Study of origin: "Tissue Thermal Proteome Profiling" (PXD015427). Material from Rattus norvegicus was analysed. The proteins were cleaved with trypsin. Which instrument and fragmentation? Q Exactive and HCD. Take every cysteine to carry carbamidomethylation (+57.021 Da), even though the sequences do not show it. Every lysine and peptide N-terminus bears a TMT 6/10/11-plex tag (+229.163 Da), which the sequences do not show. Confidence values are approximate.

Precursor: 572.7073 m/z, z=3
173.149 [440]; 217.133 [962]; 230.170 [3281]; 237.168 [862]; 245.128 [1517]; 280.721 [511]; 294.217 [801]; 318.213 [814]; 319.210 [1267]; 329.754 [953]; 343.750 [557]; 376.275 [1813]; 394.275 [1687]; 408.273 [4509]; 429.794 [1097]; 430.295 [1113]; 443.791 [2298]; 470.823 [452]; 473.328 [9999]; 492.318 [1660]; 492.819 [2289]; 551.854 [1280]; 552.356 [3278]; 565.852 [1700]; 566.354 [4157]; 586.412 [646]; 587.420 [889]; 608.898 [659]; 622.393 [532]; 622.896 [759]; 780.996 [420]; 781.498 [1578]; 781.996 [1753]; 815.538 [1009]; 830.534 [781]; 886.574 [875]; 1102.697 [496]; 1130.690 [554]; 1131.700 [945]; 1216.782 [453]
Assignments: internal PF-CO at 217.133, cleaved tag at 230.170, y2 2+ at 237.168, internal PF at 245.128, b1 2+ at 294.217, b2 2+ at 343.750, y1 at 376.275, b3 2+ at 408.273, b4 2+ at 443.791, y2 at 473.328, b5 2+ at 492.318, b6 2+ at 565.852, y3 at 586.412, b7 2+ at 622.393, b7 2+ isotope at 622.896, b3 at 815.538, y5 at 830.534, b4 at 886.574, a6 at 1102.697, b6 at 1130.690
Peptide matches:
1. KVEAPFIPK (prob. 0.99)
Formula: C74[13C]12H141N14[15N]3O18; Mass error: +2.7 ppm; Share of listed intensity explained: 58%; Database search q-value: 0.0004; Neutral mass: 1715.100 Da